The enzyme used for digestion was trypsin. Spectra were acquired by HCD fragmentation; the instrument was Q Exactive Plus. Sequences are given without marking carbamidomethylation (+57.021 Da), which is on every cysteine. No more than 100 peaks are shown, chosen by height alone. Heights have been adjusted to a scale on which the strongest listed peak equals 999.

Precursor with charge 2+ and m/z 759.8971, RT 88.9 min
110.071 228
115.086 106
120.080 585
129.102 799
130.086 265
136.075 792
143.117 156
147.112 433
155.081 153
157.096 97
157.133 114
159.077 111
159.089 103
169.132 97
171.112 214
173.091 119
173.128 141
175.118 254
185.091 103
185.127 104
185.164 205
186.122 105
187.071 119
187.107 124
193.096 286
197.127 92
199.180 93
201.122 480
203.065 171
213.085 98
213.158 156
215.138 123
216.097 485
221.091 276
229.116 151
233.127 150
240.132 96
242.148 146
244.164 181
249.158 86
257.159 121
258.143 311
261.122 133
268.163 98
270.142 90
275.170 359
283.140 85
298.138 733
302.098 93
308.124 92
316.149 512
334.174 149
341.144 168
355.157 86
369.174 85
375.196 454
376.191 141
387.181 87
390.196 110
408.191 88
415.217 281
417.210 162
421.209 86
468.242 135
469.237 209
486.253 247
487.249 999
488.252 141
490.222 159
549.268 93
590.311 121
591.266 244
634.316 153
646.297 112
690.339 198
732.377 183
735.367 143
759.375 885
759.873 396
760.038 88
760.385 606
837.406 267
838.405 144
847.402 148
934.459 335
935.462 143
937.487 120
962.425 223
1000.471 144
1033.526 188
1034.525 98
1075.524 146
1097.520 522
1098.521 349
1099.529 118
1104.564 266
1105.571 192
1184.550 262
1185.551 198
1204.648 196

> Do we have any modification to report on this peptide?
Yes, this peptide carries deamidation on N12.

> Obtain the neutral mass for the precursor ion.
(m/z − 1.00728) × 2 = 1517.780 Da.

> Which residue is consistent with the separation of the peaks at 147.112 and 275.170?
They sit 128.058 apart, and that matches glutamine (Q) (residue mass 128.059).

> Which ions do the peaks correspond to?
  120.080 imm. F
  129.102 y1-H2O
  130.086 y1-NH3
  147.112 y1
  203.065 b2
  242.148 AVA internal
  257.159 y2-H2O
  258.143 y2-NH3
  275.170 y2
  298.138 b3-H2O
  316.149 b3
  341.144 PN[Deamidated]Q internal
  390.196 y3
  415.217 b4
  468.242 b5-H2O
  469.237 y4-H2O
  486.253 b5
  487.249 y4
  488.252 y4+i
  634.316 y5
  735.367 y6
  934.459 y8
  935.462 y8+i
  1033.526 y9
  1034.525 y9+i
  1104.564 y10
  1105.571 y10+i

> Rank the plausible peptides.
{"DSLVAVAQTFPN[Deamidated]QK": "99%"}

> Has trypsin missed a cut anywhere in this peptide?
None were missed.

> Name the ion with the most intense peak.
Ion y4 is the peak at m/z 487.249: the last 4 residues (PNQK), charge 1+.

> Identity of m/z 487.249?
At m/z 487.249: y4, corresponding to the last 4 residues (PNQK), charge 1+.

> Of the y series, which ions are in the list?
y1, y2, y3, y4, y5, y6, y8, y9 and y10.